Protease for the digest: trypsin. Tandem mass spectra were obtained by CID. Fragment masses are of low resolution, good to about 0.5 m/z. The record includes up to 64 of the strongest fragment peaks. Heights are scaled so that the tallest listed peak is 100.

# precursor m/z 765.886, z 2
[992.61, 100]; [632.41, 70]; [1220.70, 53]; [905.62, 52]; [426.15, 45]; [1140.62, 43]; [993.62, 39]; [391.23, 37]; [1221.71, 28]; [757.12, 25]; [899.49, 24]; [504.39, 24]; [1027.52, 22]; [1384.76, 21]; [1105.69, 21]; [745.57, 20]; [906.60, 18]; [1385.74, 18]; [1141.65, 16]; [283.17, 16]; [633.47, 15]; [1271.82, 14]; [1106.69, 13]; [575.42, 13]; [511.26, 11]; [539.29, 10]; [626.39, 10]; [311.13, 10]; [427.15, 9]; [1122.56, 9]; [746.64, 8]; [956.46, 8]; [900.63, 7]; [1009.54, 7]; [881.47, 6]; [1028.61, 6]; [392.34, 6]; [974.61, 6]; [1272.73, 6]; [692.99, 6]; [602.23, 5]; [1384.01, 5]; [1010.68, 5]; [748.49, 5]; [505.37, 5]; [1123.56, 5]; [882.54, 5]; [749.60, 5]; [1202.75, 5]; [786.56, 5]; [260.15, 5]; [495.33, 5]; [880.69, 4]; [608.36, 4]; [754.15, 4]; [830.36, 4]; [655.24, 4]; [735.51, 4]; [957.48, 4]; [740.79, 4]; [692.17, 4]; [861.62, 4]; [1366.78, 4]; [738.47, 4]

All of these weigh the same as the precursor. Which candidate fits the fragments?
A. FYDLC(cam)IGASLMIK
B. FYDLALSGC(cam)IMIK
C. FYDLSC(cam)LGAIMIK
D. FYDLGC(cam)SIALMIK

Candidate C, FYDLSC(cam)LGAIMIK. Match counts for b and y ions: 15 for A, 15 for B, 23 for C and 17 for D.

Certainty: firm
Marked peaks:
260.15	y2
283.17	a2
311.13	b2
391.23	y3
392.34	y3 M+1
426.15	b3
427.15	b3 M+1
504.39	y4
505.37	y4 M+1
511.26	a4
539.29	b4
575.42	y5
608.36	b5-H2O
626.39	b5
632.41	y6
633.47	y6 M+1
745.57	y7
746.64	y7 M+1
757.12	prec-H2O++
881.47	b7-H2O
899.49	b7
900.63	b7 M+1
905.62	y8
906.60	y8 M+1
956.46	b8
957.48	b8 M+1
974.61	y9-H2O
992.61	y9
993.62	y9 M+1
1009.54	b9-H2O
1010.68	b9-H2O M+1
1027.52	b9
1028.61	b9 M+1
1105.69	y10
1106.69	y10 M+1
1122.56	b10-H2O
1123.56	b10-H2O M+1
1140.62	b10
1141.65	b10 M+1
1202.75	y11-H2O
1220.70	y11
1221.71	y11 M+1
1384.76	b12
1385.74	b12 M+1